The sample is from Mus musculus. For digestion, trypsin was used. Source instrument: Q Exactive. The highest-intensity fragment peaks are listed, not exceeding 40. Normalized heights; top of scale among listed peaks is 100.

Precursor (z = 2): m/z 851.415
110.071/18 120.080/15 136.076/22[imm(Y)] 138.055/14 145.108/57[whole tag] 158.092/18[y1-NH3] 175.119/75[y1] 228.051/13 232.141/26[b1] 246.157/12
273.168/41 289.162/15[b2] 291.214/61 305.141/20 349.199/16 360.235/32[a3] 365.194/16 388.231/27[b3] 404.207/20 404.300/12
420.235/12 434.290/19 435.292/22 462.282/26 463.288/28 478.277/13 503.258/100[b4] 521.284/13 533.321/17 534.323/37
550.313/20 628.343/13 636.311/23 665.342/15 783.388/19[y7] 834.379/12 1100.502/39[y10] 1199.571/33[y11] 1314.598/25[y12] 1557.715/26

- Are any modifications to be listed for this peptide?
  Yes, an iTRAQ 4-plex tag on the N-terminus.

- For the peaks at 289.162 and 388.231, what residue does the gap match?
  Here the gap is 99.069, a match for valine (V) with its residue mass of 99.068.

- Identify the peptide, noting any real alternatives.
    [+144.1021]-SGVDVSTEAMYAATR, probability 99%

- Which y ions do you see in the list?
  y1, y7, y10, y11 and y12.

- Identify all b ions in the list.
  b1, b2, b3 and b4.